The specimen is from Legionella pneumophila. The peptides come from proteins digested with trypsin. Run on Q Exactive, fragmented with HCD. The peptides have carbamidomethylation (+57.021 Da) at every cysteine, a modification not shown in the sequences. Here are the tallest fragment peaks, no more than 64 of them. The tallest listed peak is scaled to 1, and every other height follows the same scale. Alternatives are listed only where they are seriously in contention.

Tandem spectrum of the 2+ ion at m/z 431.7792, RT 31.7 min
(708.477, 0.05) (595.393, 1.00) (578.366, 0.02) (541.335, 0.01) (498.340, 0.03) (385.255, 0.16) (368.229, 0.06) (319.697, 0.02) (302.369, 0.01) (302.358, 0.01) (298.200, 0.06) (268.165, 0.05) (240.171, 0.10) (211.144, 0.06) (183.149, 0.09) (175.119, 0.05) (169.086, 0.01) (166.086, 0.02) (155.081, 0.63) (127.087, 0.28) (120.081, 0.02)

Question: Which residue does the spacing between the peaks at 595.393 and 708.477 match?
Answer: The residue matching the gap of 113.084 is leucine or isoleucine (L/I), residue mass 113.084.

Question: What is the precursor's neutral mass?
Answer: (m/z − 1.00728) × 2 = 861.544 Da.

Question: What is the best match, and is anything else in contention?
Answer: GPIPLPIR, probability 99%

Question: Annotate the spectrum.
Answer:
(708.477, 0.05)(y6) (595.393, 1.00)(y5) (578.366, 0.02)(y5-17) (541.335, 0.01)(n/a) (498.340, 0.03)(y4) (385.255, 0.16)(y3) (368.229, 0.06)(y3-17) (319.697, 0.02)(n/a) (302.369, 0.01)(n/a) (302.358, 0.01)(n/a) (298.200, 0.06)(y5^2) (268.165, 0.05)(b3) (240.171, 0.10)(a3) (211.144, 0.06)(internal-PI) (183.149, 0.09)(internal-PI-28) (175.119, 0.05)(y1) (169.086, 0.01)(n/a) (166.086, 0.02)(n/a) (155.081, 0.63)(b2) (127.087, 0.28)(a2) (120.081, 0.02)(n/a)

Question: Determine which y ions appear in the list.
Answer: y1, y3, y4, y5 and y6.

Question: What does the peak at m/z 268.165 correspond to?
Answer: m/z 268.165 is identified as b3, representing the first 3 residues (GPI), charge 1+.